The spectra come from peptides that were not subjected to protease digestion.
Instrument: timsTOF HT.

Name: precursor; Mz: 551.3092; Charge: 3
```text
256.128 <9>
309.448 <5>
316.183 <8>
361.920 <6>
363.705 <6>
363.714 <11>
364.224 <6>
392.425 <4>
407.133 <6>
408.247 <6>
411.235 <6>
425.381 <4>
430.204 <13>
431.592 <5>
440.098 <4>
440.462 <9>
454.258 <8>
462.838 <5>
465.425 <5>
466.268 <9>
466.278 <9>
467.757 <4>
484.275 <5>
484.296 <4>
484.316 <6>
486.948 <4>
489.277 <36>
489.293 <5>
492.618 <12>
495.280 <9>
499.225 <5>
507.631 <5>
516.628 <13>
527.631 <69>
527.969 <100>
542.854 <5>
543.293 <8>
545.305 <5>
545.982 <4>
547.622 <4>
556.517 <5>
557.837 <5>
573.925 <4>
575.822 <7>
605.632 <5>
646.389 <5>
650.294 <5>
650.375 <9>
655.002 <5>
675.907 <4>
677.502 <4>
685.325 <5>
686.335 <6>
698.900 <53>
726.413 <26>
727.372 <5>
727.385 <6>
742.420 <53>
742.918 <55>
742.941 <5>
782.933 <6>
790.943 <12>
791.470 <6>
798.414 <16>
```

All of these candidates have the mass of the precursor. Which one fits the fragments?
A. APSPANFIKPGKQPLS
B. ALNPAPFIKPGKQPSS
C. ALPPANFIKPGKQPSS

A; APSPANFIKPGKQPLS. How many b and y ions match? 12 for A, 1 for B and 1 for C.

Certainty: 99%
Labelled peaks: 256.128 (b3) | 316.183 (y3) | 363.714 (y7++) | 411.235 (PGKQ internal) | 466.268 (y13+++) | 484.296 (y9++) | 495.280 (y14+++) | 527.631 (y15+++) | 527.969 (y15+++ 13C) | 543.293 (PANFI internal) | 545.305 (precursor-H2O+++) | 557.837 (y10++) | 650.375 (y12++) | 685.325 (b7) | 698.900 (y13++) | 726.413 (y7) | 742.420 (y14++) | 742.918 (y14++ 13C) | 790.943 (y15++) | 798.414 (b8)